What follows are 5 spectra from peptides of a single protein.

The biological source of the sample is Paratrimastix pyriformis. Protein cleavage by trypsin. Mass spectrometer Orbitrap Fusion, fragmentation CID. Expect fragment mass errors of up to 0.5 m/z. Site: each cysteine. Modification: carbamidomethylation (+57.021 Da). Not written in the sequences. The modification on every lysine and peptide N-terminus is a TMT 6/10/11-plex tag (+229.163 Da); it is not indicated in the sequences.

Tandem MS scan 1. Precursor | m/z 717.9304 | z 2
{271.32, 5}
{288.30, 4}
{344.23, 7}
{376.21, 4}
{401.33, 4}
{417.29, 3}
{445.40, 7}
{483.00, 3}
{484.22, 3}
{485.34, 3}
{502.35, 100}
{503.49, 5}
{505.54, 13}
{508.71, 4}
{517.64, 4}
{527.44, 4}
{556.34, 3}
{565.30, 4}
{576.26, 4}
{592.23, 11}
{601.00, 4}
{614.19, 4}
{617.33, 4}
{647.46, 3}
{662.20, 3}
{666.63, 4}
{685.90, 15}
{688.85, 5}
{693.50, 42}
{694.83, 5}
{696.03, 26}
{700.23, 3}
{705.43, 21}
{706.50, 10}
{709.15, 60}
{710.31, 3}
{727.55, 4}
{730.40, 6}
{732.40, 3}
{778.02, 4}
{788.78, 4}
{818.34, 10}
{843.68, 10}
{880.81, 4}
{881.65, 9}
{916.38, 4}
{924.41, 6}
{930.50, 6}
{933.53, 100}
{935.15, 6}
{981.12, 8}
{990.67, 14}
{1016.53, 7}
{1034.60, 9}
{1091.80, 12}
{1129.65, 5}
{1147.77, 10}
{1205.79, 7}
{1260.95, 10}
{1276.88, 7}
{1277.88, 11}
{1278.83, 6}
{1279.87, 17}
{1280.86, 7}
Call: NTFILDTLLR (confidence 0.99)
Annotation: y2 = 288.30, y3 = 401.33, y4 = 502.35, y5 = 617.33, y6 = 730.40, y7 = 843.68, y8 = 990.67, y9 = 1091.80, b1 = 344.23, b2 = 445.40, b3 = 592.23, b4 = 705.43, b5 = 818.34, b6 = 933.53, b7 = 1034.60, b8 = 1147.77, b9 = 1260.95, b6-NH3 = 916.38, b7-H2O = 1016.53, b8-H2O = 1129.65, a2 = 417.29, prec-H2O^2 = 709.15, y4 iso1 = 503.49, b4 iso1 = 706.50

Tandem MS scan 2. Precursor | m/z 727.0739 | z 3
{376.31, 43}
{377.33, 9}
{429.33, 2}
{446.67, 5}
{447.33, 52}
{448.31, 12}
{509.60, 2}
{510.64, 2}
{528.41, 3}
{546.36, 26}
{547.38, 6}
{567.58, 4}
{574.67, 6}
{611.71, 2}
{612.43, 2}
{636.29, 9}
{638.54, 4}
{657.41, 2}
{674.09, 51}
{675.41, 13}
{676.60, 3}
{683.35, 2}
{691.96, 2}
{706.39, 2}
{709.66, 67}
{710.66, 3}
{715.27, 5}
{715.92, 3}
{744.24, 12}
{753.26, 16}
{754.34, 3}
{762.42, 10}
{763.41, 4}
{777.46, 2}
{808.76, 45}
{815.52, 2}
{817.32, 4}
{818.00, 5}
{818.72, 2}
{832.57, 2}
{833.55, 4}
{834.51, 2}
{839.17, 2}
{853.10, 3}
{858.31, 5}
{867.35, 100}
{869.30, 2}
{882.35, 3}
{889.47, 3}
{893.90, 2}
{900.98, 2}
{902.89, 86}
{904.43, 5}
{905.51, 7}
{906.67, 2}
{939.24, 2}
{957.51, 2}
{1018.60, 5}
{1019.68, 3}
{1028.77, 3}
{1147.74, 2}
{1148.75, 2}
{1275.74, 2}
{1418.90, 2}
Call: FTDLAQIEQAASEVAK (confidence 0.99)
Annotation: y1 = 376.31, y2 = 447.33, y3 = 546.36, y4 = 675.41, y5 = 762.42, y6 = 833.55, y7 = 904.43, b4 = 706.39, b5 = 777.46, b6 = 905.51, b7 = 1018.60, b8 = 1147.74, b9 = 1275.74, b10^2 = 674.09, b11^2 = 709.66, b12^2 = 753.26, b14^2 = 867.35, b15^2 = 902.89, y3-H2O = 528.41, y6-H2O = 815.52, b12-H2O^2 = 744.24, b13-H2O^2 = 808.76, y2 iso1 = 448.31, y3 iso1 = 547.38, y4 iso1 = 676.60, y5 iso1 = 763.41, y6 iso1 = 834.51, b6 iso1 = 906.67, b7 iso1 = 1019.68, b8 iso1 = 1148.75

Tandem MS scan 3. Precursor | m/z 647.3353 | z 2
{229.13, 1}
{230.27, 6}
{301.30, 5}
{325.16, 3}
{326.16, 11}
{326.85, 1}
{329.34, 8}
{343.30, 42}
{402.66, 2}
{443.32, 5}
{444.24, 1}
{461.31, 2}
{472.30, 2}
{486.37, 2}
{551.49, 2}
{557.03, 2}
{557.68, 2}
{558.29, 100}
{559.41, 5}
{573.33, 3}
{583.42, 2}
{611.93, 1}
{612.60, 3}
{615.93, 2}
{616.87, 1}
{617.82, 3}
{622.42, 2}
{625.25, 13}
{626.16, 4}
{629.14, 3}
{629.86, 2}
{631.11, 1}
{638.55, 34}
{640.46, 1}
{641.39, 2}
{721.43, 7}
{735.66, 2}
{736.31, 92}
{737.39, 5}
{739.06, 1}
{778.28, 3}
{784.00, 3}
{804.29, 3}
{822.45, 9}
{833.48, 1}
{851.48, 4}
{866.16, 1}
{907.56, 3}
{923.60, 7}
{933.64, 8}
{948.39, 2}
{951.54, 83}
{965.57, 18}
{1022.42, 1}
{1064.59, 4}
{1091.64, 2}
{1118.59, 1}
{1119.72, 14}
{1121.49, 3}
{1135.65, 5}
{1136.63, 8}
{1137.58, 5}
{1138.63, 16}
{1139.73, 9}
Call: VNDYTEPAR (confidence 0.99)
Annotation: y3 = 343.30, y4 = 472.30, y5 = 573.33, y6 = 736.31, y7 = 851.48, y8 = 965.57, b1 = 329.34, b2 = 443.32, b3 = 558.29, b4 = 721.43, b5 = 822.45, b6 = 951.54, b8 = 1119.72, y3-H2O = 325.16, y3-NH3 = 326.16, b6-H2O = 933.64, a1 = 301.30, a6 = 923.60, prec-H2O^2 = 638.55, b2 iso1 = 444.24, b3 iso1 = 559.41, y6 iso1 = 737.39

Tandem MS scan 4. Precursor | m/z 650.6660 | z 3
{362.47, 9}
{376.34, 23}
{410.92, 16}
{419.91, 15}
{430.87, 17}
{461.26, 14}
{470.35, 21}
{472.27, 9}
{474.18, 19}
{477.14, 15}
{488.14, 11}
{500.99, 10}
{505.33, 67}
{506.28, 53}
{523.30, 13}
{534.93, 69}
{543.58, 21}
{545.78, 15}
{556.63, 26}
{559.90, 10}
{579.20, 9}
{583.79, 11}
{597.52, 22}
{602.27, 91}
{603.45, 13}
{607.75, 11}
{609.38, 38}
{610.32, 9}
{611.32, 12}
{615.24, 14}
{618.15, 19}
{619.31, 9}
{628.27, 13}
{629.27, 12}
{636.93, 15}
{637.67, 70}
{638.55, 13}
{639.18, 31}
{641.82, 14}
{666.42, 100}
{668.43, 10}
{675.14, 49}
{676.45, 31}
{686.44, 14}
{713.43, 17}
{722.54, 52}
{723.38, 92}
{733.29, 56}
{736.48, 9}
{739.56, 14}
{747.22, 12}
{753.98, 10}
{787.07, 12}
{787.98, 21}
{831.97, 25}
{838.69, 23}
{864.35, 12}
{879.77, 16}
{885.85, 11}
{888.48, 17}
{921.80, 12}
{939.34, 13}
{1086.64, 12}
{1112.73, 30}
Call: FFNTVTFMMQDALR (confidence 0.99)
Annotation: y4 = 474.18, y5 = 602.27, y6 = 733.29, y7 = 864.35, y9^2 = 556.63, b8^2 = 609.38, b9^2 = 675.14, b12^2 = 831.97, b13^2 = 888.48, b7-H2O^2 = 534.93, y5 iso1 = 603.45

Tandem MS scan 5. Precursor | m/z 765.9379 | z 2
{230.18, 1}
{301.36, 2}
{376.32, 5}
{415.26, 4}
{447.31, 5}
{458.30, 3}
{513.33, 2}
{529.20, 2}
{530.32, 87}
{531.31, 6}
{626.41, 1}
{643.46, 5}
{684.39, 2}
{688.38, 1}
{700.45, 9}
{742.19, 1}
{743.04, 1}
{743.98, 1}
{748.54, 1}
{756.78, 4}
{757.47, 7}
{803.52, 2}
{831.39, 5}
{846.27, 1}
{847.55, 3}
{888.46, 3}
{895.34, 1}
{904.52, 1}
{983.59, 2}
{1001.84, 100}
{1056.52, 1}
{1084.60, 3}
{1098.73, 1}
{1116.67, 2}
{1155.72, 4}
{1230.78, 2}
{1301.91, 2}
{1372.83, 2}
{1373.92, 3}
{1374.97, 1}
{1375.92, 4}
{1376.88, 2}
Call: ANDPGFGPVAK (confidence 0.99)
Annotation: y1 = 376.32, y2 = 447.31, y4 = 643.46, y5 = 700.45, y6 = 847.55, y8 = 1001.84, b2 = 415.26, b3 = 530.32, b5 = 684.39, b6 = 831.39, b7 = 888.46, b9 = 1084.60, b10 = 1155.72, b3-NH3 = 513.33, b3 iso1 = 531.31

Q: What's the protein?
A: Dynein heavy chain 1 (PAPYR_1981, A0ABQ8UXC6).